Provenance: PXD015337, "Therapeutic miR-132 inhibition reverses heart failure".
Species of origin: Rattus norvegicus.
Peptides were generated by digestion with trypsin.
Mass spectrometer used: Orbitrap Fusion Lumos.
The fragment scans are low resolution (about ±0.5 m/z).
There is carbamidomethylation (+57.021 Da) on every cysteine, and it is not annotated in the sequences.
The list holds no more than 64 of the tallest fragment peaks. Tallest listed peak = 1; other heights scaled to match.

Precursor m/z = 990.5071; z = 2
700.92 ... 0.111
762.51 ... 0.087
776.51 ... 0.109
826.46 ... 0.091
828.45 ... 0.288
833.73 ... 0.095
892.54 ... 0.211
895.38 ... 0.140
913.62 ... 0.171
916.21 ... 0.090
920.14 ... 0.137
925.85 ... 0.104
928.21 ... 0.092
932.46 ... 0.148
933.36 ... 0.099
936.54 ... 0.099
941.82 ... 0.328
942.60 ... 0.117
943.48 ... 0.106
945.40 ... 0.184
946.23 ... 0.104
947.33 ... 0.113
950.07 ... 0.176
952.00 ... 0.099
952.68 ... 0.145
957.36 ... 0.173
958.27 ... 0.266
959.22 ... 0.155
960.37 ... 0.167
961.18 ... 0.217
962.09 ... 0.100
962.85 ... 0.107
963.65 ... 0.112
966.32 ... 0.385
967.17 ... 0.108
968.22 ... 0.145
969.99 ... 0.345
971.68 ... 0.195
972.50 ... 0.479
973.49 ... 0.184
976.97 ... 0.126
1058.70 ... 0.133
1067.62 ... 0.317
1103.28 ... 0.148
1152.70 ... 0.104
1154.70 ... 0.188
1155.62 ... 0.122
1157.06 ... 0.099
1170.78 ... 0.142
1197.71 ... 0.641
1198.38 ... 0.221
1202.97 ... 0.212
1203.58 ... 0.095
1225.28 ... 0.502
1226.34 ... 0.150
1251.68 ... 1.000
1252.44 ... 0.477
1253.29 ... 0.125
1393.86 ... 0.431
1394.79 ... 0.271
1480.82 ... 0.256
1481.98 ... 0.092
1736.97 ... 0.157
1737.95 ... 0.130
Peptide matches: {"AASAAGASPAASPAAPESGTIPK": 0.90}
Modified residues: none
Molecular formula: C84H138N24O31
Calculated mass: 1978.9960 Da
Precursor error: +1.8 ppm
Intensity explained: 23%
Bond coverage: 7 of 22
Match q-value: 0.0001
Species: Rattus norvegicus
Precursor neutral mass: 1979.000 Da
Assignments:
mz,ion
776.51,y17 2+
826.46,b11
828.45,y8
895.38,b12-H2O
913.62,b12
1067.62,y11
1152.70,b15
1154.70,y12
1155.62,y12 isotope
1393.86,y15
1394.79,y15 isotope
1480.82,y16
1481.98,y16 isotope
1736.97,b21
1737.95,b21 isotope